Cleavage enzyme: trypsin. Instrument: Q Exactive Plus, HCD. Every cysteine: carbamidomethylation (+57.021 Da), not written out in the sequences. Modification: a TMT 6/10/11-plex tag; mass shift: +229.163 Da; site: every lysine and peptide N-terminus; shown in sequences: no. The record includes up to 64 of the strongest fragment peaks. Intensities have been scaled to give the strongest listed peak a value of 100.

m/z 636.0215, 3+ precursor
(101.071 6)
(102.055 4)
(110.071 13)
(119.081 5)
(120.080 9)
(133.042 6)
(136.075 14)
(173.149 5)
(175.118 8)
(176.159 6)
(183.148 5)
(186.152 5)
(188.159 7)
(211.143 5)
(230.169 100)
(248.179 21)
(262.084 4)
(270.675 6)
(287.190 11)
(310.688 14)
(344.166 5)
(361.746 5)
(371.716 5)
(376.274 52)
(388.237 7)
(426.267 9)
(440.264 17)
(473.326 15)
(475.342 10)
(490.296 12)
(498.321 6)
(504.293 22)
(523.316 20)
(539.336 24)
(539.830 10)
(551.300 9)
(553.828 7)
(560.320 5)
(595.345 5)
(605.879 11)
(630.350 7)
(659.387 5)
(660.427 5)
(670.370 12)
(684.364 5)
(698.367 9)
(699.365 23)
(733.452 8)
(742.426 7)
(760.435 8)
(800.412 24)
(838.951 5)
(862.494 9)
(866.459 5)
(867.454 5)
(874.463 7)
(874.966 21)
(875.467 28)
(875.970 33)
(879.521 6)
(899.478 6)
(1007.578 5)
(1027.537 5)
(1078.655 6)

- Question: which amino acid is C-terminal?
  K, lysine.

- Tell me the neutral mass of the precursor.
  1905.043 Da, obtained as 3 × (m/z − 1.00728).

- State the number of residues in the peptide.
  12 residues in total.

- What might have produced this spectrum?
  GPRPLEQVTCYK (secure, 99%)

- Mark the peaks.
  101.071: imm Q; 102.055: imm E; 133.042: imm C(cam); 136.075: imm Y; 230.169: cleaved tag; 270.675: b3++; 287.190: b1; 310.688: b4-NH3++; 376.274: y1; 440.264: b6++; 504.293: b7++; 523.316: b3-NH3; 539.336: y2; 553.828: b8++; 595.345: b9-H2O++; 630.350: prec-NH3+++; 684.364: b10++; 699.365: y3; 733.452: b5-NH3; 800.412: y4; 862.494: b6-NH3; 879.521: b6; 899.478: y5; 1007.578: b7; 1027.537: y6